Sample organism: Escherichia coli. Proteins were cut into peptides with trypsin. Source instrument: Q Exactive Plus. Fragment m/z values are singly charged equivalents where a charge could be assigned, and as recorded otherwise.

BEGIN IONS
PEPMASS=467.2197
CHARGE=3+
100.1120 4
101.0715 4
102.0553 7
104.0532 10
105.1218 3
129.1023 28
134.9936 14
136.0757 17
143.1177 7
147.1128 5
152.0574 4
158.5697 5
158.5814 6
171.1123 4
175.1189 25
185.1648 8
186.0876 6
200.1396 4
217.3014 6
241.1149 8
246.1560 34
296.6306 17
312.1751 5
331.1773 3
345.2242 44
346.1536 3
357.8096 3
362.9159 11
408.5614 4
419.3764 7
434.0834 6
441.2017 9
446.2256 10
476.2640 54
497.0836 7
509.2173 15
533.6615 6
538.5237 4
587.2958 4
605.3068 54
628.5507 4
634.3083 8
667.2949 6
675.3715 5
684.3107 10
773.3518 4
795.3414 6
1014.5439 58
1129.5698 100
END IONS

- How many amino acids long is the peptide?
  12 residues in total.

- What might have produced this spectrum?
  - KGC[Carbamidomethyl]YTGQEMVAR, high

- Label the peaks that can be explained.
  101.0715 imm Q, 102.0553 imm E, 104.0532 imm M, 136.0757 imm Y, 143.1177 int VA-CO, 171.1123 int VA, 175.1189 y1, 186.0876 int GQ, 246.1560 y2, 296.6306 b5-H2O^2+, 345.2242 y3, 346.1536 b3, 446.2256 y8^2+, 476.2640 y4, 509.2173 b4, 587.2958 y5-H2O, 605.3068 y5, 795.3414 b7